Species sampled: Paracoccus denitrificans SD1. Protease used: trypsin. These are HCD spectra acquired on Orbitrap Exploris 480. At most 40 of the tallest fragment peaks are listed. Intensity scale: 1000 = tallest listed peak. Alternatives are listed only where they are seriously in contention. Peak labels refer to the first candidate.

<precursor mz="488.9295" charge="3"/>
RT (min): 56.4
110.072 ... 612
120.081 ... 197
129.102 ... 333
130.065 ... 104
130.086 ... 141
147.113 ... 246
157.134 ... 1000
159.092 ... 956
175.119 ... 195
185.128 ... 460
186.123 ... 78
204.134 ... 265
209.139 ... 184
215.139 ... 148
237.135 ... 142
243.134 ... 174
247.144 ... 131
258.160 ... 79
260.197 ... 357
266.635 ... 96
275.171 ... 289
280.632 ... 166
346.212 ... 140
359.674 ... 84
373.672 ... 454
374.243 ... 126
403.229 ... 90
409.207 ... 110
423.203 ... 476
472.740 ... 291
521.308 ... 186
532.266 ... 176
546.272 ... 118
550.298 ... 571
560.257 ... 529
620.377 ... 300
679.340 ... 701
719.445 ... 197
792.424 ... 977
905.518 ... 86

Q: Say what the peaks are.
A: {"imm H": 110.072, "imm F": 120.081, "y1-H2O": 129.102, "y1-NH3": 130.086, "y1": 147.113, "imm W": 159.092, "y2-H2O": 186.123, "y2": 204.134, "a2": 209.139, "b2": 237.135, "int(VF)": 247.144, "y3": 275.171, "b5^2+": 280.632, "int(VVF)": 346.212, "b6^2+": 373.672, "y4": 374.243, "b4": 423.203, "b8^2+": 472.740, "y5": 521.308, "a5": 532.266, "b9^2+": 546.272, "b5": 560.257, "y6": 620.377, "y7": 719.445, "y8": 905.518}

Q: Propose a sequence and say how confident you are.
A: HVGEHWVVFVAGK, probability 99%

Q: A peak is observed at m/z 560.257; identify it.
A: The ion b5 accounts for m/z 560.257: the first 5 residues (HVGEH), charge 1+.

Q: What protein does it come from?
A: propionyl-CoA carboxylase (Pden_3684, A1B8A7), residues 515 to 527.

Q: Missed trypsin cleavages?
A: No missed cleavages.

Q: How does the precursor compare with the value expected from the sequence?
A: The calculated m/z comes out at 488.9297, for an error of -0.5 ppm.